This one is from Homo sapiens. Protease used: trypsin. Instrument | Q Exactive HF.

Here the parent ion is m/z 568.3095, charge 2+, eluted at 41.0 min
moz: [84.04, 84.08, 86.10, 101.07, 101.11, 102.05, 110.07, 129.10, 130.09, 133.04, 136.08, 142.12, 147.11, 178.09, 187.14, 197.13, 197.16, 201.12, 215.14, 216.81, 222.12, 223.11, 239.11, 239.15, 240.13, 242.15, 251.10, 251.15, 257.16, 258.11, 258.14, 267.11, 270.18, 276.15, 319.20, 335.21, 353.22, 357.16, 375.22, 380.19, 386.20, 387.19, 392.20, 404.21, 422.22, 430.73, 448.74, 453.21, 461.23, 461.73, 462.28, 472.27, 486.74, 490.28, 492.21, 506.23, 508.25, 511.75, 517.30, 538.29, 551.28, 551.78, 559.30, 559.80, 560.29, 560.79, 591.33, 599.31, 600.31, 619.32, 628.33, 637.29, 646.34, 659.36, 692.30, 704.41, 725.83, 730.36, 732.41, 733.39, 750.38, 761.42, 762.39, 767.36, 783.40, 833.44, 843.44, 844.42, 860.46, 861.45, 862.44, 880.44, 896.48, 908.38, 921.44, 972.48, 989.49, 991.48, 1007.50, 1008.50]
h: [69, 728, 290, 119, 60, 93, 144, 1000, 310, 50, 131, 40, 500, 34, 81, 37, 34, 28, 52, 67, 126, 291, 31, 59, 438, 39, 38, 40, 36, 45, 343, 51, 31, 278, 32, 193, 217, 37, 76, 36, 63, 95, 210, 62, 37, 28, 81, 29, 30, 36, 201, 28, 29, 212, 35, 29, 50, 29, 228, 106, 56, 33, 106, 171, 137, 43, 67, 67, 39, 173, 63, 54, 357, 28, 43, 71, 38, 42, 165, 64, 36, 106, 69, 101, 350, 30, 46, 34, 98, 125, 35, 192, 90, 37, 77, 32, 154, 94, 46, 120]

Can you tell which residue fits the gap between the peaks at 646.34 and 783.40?
Delta = 137.06; match: histidine (H) (residue mass 137.06).

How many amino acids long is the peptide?
The peptide is 9 residues long.

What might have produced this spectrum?
(pyro)-QKLHELQEK
Confidence in the match: very high

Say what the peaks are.
147.11 [y1], 276.15 [y2], 404.21 [y3], 517.30 [y4], 646.34 [y5], 783.40 [y6], 392.20 [y6 2+], 896.48 [y7], 448.74 [y7 2+], 240.13 [b2], 353.22 [b3], 490.28 [b4], 619.32 [b5], 732.41 [b6], 860.46 [b7], 430.73 [b7 2+], 129.10 [y1-H2O], 130.09 [y1-NH3], 258.14 [y2-H2O], 386.20 [y3-H2O], 387.19 [y3-NH3], 628.33 [y5-H2O], 222.12 [b2-H2O], 223.11 [b2-NH3], 335.21 [b3-H2O], 472.27 [b4-H2O], 843.44 [b7-NH3], 422.22 [b7-NH3 2+], 972.48 [b8-NH3], 486.74 [b8-NH3 2+], 84.04 [a1], 462.28 [a4], 591.33 [a5], 704.41 [a6], 559.30 [parent-H2O 2+], 559.80 [parent-NH3 2+], 239.11 [int HE-CO], 242.15 [int LQ], 251.15 [int LH], 267.11 [int HE], 380.19 [int LHE], 508.25 [int HELQ], 84.08 [imm(K-NH3)], 86.10 [imm(L/I)], 101.07 [imm(Q)], 101.11 [imm(K)], 102.05 [imm(E)], 110.07 [imm(H)]
Likely co-fragmented peptide: KQINDYVEK, 2+, precursor 568.80. Ions: 257.16 [b2], 375.22 [y3], 538.29 [y4], 599.31 [b5], 767.36 [y6], 880.44 [y7], 1008.50 [y8]